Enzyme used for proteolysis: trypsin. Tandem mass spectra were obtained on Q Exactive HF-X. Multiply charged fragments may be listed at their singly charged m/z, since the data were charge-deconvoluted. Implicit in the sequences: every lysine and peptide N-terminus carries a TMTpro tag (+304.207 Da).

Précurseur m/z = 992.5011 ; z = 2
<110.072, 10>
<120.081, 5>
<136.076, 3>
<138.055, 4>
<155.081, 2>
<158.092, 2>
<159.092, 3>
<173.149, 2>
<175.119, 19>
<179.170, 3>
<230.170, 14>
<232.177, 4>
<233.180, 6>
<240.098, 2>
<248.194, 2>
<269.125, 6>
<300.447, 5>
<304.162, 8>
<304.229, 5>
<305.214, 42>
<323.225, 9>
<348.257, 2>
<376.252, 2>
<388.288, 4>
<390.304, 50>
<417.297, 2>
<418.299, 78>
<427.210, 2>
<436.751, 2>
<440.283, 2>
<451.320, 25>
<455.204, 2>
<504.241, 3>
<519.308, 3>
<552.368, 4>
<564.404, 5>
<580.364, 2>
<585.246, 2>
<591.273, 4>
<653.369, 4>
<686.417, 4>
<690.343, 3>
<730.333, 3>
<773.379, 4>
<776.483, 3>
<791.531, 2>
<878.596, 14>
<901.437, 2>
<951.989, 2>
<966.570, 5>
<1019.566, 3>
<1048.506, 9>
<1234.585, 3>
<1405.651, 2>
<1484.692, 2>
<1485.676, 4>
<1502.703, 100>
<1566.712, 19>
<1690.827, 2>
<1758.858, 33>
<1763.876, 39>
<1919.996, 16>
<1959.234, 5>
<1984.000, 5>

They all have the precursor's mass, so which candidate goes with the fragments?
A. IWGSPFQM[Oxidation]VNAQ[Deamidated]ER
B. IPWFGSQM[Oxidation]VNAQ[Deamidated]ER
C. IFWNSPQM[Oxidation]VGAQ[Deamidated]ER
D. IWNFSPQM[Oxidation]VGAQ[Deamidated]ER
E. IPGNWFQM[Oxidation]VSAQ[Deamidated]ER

Answer: E

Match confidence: 98%
Explained peaks: Imm-F (120.081), y1-NH3 (158.092), Imm-W (159.092), y1 (175.119), PGN internal (269.125), y2 (304.162), cleaved tag (305.214), a1 (390.304), b1 (418.299), PGNW internal (455.204), y4 (504.241), y5 (591.273), b4 (686.417), y6 (690.343), PGNWFQ internal (730.333), y7-CH4SO (773.379), y8-CH4SO (901.437), b6 (1019.566), y9-CH4SO (1048.506), y10-CH4SO (1234.585), y12-CH4SO (1405.651), y13-CH4SO (1502.703), y13 (1566.712), prec (1984.000)